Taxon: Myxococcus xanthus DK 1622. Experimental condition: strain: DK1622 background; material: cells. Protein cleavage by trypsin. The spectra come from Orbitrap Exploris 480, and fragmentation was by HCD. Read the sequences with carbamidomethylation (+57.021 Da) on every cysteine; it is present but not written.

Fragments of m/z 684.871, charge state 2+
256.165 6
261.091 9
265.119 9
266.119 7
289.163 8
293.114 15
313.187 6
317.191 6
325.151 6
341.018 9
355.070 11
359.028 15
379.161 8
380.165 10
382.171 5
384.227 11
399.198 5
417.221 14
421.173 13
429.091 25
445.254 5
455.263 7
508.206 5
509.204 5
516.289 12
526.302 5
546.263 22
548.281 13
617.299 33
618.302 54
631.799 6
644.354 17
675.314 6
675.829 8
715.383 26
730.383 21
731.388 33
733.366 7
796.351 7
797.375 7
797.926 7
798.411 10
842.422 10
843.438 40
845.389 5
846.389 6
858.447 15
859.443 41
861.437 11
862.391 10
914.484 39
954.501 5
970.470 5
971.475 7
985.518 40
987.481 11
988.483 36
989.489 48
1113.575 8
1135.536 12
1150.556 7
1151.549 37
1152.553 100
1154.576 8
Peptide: AALQAAQAQAQAAR (very high, 99%)
PTMs: none; Calculated mass: 1367.7270 Da; Intensity explained: 23%; Bond coverage: 9 of 13; Protein match: Heavy metal efflux transporter, RND family, MFP subunit (MXAN_0984, Q1DDM8); Protein positions: 129-142; Organism: Myxococcus xanthus; Measured neutral mass: 1367.727 Da
Annotation:
| m/z | ion |
|---|---|
| 256.17 | b3 |
| 313.19 | int(ALQ) |
| 317.19 | y3 |
| 384.23 | b4 |
| 399.20 | int(QAAQ) |
| 445.25 | y4 |
| 455.26 | b5 |
| 516.29 | y5 |
| 526.30 | b6 |
| 644.35 | y6 |
| 715.38 | y7 |
| 843.44 | y8 |
| 914.48 | y9 |
| 985.52 | y10 |
| 1113.58 | y11 |